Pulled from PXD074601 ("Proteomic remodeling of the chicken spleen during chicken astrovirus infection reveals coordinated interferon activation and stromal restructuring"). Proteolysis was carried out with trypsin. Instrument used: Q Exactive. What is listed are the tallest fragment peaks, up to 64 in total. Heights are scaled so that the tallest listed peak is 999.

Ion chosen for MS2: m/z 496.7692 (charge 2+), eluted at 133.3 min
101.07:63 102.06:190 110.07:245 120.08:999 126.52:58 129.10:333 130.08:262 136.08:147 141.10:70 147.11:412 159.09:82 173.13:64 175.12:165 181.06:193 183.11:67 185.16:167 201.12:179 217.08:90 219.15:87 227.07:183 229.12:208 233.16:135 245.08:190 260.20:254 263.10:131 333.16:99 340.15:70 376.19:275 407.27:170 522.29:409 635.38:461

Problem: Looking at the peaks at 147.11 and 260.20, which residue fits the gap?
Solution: The distance between the peaks is 113.09, which fits the residue mass of leucine or isoleucine (L/I), 113.08.

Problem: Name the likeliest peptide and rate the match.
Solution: EDILDFIK (99%)

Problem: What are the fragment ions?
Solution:
m/z 120.08: immonium F
m/z 635.38: y5
m/z 147.11: y1
m/z 522.29: y4
m/z 129.10: y1-H2O
m/z 376.19: internal-LDF
m/z 130.08: y1-NH3
m/z 260.20: y2
m/z 229.12: internal-DI
m/z 245.08: b2
m/z 102.06: a1
m/z 227.07: b2-H2O
m/z 201.12: internal-DI-CO
m/z 407.27: y3
m/z 263.10: internal-DF
m/z 217.08: a2
m/z 340.15: b3-H2O